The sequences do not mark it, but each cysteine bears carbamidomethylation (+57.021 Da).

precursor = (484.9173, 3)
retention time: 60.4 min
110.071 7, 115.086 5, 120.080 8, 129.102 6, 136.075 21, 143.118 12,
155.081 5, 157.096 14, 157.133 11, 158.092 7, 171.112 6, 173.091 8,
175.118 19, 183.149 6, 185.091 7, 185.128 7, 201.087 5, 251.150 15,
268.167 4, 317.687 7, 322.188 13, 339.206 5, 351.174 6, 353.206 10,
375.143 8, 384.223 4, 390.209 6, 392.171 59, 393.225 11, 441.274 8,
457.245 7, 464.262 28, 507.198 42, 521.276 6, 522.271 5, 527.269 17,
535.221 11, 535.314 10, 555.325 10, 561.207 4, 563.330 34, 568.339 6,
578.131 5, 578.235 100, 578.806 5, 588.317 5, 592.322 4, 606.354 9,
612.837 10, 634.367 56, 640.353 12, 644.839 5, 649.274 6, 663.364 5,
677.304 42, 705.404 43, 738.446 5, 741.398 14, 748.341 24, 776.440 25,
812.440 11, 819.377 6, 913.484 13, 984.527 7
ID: LHAAAVAAAVADCGR, 99%
Modifications: only the fixed ones; Mass error: -0.2 ppm; Intensity explained: 64%; Bond coverage: 12 of 14; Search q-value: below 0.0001; Protein match: Chromosome partition protein Smc (smc, P9WGF3); Position in protein: 842-856
Annotated peaks: {"immonium H": 110.071, "internal AV-CO": 143.118, "y1-NH3": 158.092, "internal AV": 171.112, "y1": 175.118, "b2": 251.150, "b7^2+": 317.687, "b3": 322.188, "b8^2+": 353.206, "y3-NH3": 375.143, "y3": 392.171, "b4": 393.225, "b5": 464.262, "y4": 507.198, "y5-NH3": 561.207, "b6": 563.330, "y5": 578.235, "b7": 634.367, "y6": 677.304, "b8": 705.404, "y7": 748.341, "b9": 776.440, "y8": 819.377}

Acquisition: Sample from Mycobacterium tuberculosis H37Rv. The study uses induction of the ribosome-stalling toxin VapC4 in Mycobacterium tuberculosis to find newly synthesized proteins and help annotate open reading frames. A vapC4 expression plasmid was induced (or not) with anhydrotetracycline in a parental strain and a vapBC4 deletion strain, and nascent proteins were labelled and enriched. Enzyme used for proteolysis: trypsin. The instrument used was Orbitrap Eclipse.